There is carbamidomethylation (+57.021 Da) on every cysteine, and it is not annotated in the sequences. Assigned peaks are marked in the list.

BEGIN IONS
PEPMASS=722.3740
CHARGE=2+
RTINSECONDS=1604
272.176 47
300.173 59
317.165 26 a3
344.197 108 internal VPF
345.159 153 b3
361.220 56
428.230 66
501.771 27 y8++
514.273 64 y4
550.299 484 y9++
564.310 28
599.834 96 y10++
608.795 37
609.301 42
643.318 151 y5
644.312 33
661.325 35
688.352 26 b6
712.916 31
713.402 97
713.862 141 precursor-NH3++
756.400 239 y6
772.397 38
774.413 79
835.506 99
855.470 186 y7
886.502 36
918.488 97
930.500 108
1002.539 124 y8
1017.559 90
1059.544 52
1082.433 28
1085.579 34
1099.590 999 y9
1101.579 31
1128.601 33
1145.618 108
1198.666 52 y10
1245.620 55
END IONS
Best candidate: MNVPFVIETTHR - secure, 99%
PTMs: none; Chemical formula: C64H102N18O18S; Calculated mass: 1442.7340 Da; Mass error: -0.4 ppm; Matched intensity: 67%; Bonds covered: 7 of 11; Source protein: ATP-dependent Clp protease proteolytic subunit 2 (clpP2, O30612); Taxon: Myxococcus xanthus; Neutral mass: 1442.733 Da; Stretches of unproven order: M1-N2, T9-R12
Likely interfering peptide: QAWEGVLNSAVDR [z=2] - 661.325 = y6, 774.413 = y7, 930.500 = y9, 1059.544 = y10, 1245.620 = y11

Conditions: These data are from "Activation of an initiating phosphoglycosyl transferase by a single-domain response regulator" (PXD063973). Sample species: Myxococcus xanthus DK 1622. Experimental condition: strain: DK1622 background; material: cells. The digest was prepared with trypsin. Instrument: Orbitrap Exploris 480, HCD.